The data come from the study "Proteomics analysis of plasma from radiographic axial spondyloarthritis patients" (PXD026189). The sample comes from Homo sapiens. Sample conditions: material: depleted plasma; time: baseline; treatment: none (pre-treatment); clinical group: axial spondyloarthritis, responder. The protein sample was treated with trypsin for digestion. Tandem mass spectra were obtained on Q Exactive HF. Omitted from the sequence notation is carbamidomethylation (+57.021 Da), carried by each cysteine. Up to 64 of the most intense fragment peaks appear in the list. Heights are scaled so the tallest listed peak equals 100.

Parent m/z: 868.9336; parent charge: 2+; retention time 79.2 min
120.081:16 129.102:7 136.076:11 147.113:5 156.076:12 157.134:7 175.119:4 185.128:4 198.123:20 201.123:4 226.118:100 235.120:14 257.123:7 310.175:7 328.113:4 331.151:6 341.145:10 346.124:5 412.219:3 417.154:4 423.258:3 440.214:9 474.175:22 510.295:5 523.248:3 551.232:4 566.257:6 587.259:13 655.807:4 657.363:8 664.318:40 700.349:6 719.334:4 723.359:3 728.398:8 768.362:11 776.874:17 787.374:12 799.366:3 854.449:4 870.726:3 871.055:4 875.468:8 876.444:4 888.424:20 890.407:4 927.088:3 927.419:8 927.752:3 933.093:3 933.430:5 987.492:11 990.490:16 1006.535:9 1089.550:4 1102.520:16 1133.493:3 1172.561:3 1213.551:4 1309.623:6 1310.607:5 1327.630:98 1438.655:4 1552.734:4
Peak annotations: y1 +H = 156.076, y2 +T = 257.123, y3 +C = 417.154, y4 +G = 474.175, y5 +L = 587.259, y6 +L = 700.349, y7 +S = 787.374, y8 +T = 888.424, y9 +V = 987.492, y10 +N[+0.9840] = 1102.520, y12 +PQ = 1327.630, y12^2 = 664.318, y14 +PQ = 1552.734, y14^2 = 776.874, b2 +AL = 185.128, y11-NH3 = 1213.551, y12-H2O = 1309.623, y12-NH3 = 1310.607, y12-NH3^2 = 655.807, y13-NH3 = 1438.655, y14-NH3^2 = 768.362, a2 = 157.134, PQ-CO internal = 198.123, VT internal = 201.123, PQ internal = 226.118, PQN[+0.9840] internal = 341.145, PQN[+0.9840]V internal = 440.214, PQPQN[+0.9840] internal = 566.257
Rank 1: ALPQPQN[+0.9840]VTSLLGCTH - high
Molecular formula: C74H121N21O25S
Monoisotopic mass: 1735.8563 Da
Precursor error: -2.1 ppm
Intensity explained: 69%
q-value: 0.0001
Protein's organism: Homo sapiens